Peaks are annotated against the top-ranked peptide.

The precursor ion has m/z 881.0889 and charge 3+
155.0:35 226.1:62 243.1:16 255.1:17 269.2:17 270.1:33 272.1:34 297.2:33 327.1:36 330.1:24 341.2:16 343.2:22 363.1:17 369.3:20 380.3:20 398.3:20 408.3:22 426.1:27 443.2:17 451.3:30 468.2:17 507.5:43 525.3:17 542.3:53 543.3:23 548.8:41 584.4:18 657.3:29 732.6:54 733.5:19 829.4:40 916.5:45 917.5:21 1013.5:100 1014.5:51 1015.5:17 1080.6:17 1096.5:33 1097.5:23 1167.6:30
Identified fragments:
1013.5 → y10
732.6 → y16-H3PO4^2+ or y15^2+
542.3 → y5
1014.5 → y10 iso1
916.5 → y9
507.5 → y10^2+
548.8 → y11-H3PO4^2+
829.4 → y8
327.1 → b4
155.0 → b2
272.1 → y2
1096.5 → y11-H3PO4
1167.6 → y12-H3PO4
657.3 → y6
426.1 → b5
543.3 → y5 iso1
1097.5 → y11-H3PO4 iso1
408.3 → b5-H2O
343.2 → y3
917.5 → y9 iso1
584.4 → y12-H3PO4^2+
525.3 → b6
255.1 → y2-NH3
1080.6 → b11
Possible sequences:
1) GPGDVVSIEILPGAAAT[Phospho]PSGDDAQAPR | 99%
Molecular formula: C109H178N31O43P
Precursor error: +0.6 ppm
Taxon: Mus musculus

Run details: The sample comes from Mus musculus. Mass spectrometer: Orbitrap Fusion Lumos. Low-resolution MS/MS; allow 0.5 m/z on fragment masses.